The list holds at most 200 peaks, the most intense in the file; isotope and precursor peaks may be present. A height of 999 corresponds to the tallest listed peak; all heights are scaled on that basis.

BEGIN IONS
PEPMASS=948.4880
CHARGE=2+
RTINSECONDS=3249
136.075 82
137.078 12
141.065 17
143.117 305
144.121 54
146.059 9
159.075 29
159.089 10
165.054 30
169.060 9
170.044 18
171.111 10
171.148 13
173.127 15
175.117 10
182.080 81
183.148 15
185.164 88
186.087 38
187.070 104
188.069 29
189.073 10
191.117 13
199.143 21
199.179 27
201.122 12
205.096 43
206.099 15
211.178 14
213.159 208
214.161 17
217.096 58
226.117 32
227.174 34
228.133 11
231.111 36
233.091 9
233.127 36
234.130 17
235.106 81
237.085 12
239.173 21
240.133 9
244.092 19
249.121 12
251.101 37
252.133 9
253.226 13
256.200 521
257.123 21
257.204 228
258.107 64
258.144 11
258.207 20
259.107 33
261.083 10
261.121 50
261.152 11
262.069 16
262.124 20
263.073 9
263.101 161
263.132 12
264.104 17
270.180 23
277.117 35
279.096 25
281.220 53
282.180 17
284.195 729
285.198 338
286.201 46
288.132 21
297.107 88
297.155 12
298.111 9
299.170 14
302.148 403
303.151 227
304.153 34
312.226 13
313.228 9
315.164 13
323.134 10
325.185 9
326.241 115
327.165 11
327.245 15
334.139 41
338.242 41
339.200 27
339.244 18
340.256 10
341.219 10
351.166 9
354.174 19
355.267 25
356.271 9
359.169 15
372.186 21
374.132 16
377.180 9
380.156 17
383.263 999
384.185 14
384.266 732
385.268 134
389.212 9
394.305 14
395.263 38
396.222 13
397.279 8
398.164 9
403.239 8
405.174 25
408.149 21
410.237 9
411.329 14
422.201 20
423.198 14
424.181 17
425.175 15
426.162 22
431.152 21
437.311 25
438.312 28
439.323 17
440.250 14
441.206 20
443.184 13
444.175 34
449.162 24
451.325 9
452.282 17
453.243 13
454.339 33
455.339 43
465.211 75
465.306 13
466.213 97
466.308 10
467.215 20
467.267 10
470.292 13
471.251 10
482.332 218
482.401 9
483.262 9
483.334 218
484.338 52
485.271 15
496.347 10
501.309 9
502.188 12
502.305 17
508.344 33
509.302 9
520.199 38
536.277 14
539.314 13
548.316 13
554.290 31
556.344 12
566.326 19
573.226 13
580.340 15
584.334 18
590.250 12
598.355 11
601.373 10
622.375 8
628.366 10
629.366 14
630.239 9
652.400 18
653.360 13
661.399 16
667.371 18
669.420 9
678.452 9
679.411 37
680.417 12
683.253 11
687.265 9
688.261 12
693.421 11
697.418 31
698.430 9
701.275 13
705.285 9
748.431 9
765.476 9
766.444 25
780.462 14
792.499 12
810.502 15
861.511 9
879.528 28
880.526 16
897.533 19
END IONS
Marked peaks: 136.08: immonium Y, 137.08: immonium Y isotope, 182.08: y1, 185.16: a2, 213.16: b2, 214.16: b2 isotope, 279.10: y2-H2O, 297.11: y2, 298.11: y2 isotope, 326.24: b3, 327.25: b3 isotope, 411.33: a4, 426.16: y3-H2O, 439.32: b4, 444.18: y3, 496.35: b5, 630.24: y5, 669.42: a8, 679.41: b8-H2O, 680.42: b8-H2O isotope, 697.42: b8, 698.43: b8 isotope, 701.28: y6, 792.50: b9-H2O, 810.50: b9, 879.53: b10-H2O, 880.53: b10-H2O isotope, 897.53: b10
Matches:
1. VLILGSGGLSIGQAGEFDY	0.90
PTMs: none
Calculated monoisotopic mass: 1894.9676 Da
Precursor error: -3.3 ppm
Backbone bonds with an ion: 12 of 18
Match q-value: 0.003
Neutral mass: 1894.961 Da
Specificity: one end was not made by the enzyme
Order not fixed by the main ion series: V1-L2, S6-G8, I11-Q13, G15-E16

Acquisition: Protease for the digest: trypsin. Peptides were fragmented with HCD.